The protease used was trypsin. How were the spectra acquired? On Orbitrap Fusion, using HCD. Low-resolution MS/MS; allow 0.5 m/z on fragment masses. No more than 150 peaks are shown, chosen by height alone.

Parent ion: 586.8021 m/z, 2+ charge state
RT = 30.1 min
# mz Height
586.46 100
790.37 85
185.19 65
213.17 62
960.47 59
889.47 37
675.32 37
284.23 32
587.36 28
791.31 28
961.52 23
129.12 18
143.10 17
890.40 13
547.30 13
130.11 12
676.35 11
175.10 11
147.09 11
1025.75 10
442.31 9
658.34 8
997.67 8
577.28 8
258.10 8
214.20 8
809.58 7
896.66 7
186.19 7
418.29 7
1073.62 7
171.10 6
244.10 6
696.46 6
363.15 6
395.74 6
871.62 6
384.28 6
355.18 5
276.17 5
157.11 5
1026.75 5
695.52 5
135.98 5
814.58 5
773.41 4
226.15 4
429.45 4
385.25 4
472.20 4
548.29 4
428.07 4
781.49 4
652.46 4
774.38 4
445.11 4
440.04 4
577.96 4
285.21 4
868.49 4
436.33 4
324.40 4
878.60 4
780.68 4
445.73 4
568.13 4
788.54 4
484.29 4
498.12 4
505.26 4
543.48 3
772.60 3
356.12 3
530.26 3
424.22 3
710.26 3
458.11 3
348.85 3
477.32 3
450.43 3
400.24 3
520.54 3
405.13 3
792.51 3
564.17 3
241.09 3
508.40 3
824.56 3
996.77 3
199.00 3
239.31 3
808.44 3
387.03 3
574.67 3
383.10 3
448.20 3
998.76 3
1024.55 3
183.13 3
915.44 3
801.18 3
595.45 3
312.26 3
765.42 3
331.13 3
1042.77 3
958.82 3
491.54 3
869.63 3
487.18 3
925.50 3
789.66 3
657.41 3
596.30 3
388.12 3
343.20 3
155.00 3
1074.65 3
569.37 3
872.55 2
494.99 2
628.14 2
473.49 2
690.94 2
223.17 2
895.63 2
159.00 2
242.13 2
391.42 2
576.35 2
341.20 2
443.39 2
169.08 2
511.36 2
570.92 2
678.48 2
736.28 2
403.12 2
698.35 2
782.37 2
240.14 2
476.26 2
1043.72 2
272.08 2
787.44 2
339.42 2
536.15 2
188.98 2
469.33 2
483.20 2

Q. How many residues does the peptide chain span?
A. The peptide has 11 residues.

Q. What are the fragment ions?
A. y1 (147.09) | y4 (418.29) | y5 (505.26) | y7 (790.37) | y8 (889.47) | b3 (284.23) | b4 (383.10) | y1-H2O (129.12) | y7 M+1 (791.31) | y8 M+1 (890.40)

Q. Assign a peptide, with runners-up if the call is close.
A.
1. EPGVERSSPSK | 0.85

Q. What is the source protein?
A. Breast cancer type 1 susceptibility protein (BRCA1, P38398), residues 1490 to 1500.